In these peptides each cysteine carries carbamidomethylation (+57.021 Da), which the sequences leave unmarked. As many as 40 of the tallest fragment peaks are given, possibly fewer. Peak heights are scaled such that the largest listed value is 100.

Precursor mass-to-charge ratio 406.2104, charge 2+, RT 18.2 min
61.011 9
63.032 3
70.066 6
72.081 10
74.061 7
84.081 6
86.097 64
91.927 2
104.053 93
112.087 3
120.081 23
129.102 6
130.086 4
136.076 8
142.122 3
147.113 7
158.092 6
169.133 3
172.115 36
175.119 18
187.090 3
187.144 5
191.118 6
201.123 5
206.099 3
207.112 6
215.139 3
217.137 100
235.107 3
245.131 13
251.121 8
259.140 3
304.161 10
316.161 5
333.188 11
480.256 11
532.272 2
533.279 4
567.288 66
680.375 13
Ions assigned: 175.119 [y1]; 333.188 [y3]; 480.256 [y4]; 567.288 [y5]; 680.375 [y6]; 245.131 [b2]; 158.092 [y1-NH3]; 259.140 [y2-NH3]; 316.161 [y3-NH3]; 217.137 [a2]; 201.123 [int LS]; 207.112 [int SF-CO]; 235.107 [int SF]; 74.061 [imm T]; 86.097 [imm L/I]; 104.053 [imm M]; 112.087 [imm R-NH3]; 120.081 [imm F]
Ranked matches:
#1 MLSFGTR (0.99)
Modifications: none
Molecular formula: C35H58N10O10S
Mass error: +0.5 ppm
Share of listed intensity explained: 75%
Bonds covered: 5 of 6
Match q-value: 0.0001
Species: Coprothermobacter proteolyticus
Observed mass: 810.406 Da
Residues whose order the peaks leave open: G5-T6

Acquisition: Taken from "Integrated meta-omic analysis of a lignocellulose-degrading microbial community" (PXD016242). Experimental condition: organism: SEM1b microbial consortium (Ruminiclostridium thermocellum, Coprothermobacter proteolyticus, Methanothermobacter thermautotrophicus and others); material: cells from culture; medium: spruce cellulose medium; time: 13 h. The protease here was trypsin. Instrument: Q Exactive, HCD.